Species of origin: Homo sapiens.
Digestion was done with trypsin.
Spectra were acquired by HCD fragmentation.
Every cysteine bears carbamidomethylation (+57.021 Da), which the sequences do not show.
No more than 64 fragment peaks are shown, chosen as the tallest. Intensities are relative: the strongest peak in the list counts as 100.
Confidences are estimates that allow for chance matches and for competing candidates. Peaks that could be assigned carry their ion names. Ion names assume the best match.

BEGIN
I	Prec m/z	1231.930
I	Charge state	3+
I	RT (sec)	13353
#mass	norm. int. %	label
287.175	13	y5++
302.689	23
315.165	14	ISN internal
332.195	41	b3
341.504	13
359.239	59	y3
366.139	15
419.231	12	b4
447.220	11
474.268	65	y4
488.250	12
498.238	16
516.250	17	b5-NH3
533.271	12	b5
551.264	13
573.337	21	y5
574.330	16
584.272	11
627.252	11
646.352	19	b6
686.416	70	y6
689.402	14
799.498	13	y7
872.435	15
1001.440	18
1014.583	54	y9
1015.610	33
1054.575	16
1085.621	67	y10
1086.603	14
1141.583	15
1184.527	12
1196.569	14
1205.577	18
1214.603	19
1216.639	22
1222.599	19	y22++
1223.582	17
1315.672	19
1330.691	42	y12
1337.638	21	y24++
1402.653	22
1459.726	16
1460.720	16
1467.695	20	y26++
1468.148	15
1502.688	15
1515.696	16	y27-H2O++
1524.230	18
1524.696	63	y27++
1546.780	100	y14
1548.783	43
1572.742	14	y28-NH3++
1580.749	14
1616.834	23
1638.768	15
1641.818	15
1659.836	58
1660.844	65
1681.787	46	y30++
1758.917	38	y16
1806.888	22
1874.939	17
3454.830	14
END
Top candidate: AFISNLNEMN(+0.98)DYAGQHEVISENMASQIIVDLAR
Assignment confidence: toss-up
Also possible: AFISNLNEMNDYAGQ(+0.98)HEVISENMASQIIVDLAR [long shot]; AFISNLNEMNDYAGQHEVISENMASQIIVDLAR as its M+1 isotope [long shot]; AFISNLN(+0.98)EMNDYAGQHEVISENMASQIIVDLAR [long shot]
Organism: Homo sapiens